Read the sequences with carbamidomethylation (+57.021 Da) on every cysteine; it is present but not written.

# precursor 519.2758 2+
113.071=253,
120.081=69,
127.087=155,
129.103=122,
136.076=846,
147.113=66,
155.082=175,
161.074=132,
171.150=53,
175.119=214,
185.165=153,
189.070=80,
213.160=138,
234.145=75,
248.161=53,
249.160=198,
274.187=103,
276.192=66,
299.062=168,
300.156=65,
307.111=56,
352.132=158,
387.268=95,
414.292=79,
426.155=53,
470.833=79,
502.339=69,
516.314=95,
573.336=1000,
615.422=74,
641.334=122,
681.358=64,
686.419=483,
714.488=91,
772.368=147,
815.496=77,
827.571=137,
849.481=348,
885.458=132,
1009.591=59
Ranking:
* GMYLGEIVR	0.50
* GMYLGELVR	0.50
Measured neutral mass: 1036.537 Da
Peak annotations (first sequence): y1 at 175.119; y2 at 274.187; y3 at 387.268; y4 at 516.314; y5 at 573.336; y6 at 686.419; y7 at 849.481; b2 at 189.070; b3 at 352.132; a2 at 161.074; int IV-CO at 185.165; int IV at 213.160; int LGE at 300.156; imm(Y) at 136.076

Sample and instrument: This one is from Homo sapiens. MS2 fragmentation method: HCD.